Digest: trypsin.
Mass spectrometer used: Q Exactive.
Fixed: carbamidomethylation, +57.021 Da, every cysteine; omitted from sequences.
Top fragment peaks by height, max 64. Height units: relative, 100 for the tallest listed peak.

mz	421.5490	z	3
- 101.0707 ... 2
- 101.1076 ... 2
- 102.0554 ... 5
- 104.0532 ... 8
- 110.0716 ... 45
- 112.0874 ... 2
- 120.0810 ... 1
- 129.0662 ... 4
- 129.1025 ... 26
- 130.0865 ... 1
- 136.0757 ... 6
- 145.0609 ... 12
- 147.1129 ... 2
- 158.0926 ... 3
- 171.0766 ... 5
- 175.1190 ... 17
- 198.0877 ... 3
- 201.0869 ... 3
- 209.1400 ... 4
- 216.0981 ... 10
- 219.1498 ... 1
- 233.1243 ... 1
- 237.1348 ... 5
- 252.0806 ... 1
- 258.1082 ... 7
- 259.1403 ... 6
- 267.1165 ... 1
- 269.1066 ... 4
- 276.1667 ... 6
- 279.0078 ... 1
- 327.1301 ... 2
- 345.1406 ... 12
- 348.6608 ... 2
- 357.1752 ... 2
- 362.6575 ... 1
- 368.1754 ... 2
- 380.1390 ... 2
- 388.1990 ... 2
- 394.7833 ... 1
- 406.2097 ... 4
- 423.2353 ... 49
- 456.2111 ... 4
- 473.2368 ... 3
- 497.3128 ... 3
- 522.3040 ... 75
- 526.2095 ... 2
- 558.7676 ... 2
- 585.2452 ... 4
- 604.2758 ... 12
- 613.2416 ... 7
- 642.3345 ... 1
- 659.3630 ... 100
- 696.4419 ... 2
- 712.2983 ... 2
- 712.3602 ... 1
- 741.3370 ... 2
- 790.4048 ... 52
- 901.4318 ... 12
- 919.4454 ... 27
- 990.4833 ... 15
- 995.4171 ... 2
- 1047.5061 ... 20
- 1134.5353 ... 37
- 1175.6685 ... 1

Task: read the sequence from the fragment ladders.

Precursor neutral mass is 1261.625 Da (m/z 421.5490, charge state 3+).

From the C-terminus, the y series, with water plus one proton (19.018) as its origin:
y1 175.1190: +156.1012 = R
y2 276.1667: +101.0477 = T
y3 423.2353: +147.0686 = F
y4 522.3040: +99.0687 = V
y5 659.3630: +137.0590 = H
y6 790.4048: +131.0418 = M
y7 919.4454: +129.0406 = E
y8 990.4833: +71.0379 = A
y9 1047.5061: +57.0228 = G
y10 1134.5353: +87.0292 = S
What is left from the last y ion to MH+: 128.10 = K

The b ions, taken from the N-terminus, build up from a proton (1.007):
b? 473.2368: +472.2295 = a gap of unknown composition
b? 604.2758: +131.0390 = M
b? 741.3370: +137.0612 = H

With a calculated mass of 1261.624 Da, KSGAEMHVFTR is the matched peptide.

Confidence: almost certain, 99%
Peak annotations:
m/z 101.07: int GA-CO
m/z 101.11: a1
m/z 102.06: imm(E)
m/z 104.05: imm(M)
m/z 110.07: imm(H)
m/z 112.09: imm(R-NH3)
m/z 120.08: imm(F)
m/z 129.07: int GA
m/z 145.06: int SG
m/z 158.09: y1-NH3
m/z 175.12: y1
m/z 198.09: int SGA-H2O
m/z 201.09: int AE
m/z 209.14: int HV-CO
m/z 216.10: int SGA
m/z 237.13: int HV
m/z 258.11: int GAE
m/z 259.14: y2-NH3
m/z 269.11: int MH
m/z 276.17: y2
m/z 345.14: int SGAE
m/z 362.66: b7-NH3²⁺
m/z 368.18: int MHV
m/z 406.21: y3-NH3
m/z 423.24: y3
m/z 456.21: b5-NH3
m/z 473.24: b5
m/z 522.30: y4
m/z 558.77: y10-H2O²⁺
m/z 604.28: b6
m/z 642.33: y5-NH3
m/z 659.36: y5
m/z 741.34: b7
m/z 790.40: y6
m/z 901.43: y7-H2O
m/z 919.45: y7
m/z 990.48: y8
m/z 1047.51: y9
m/z 1134.54: y10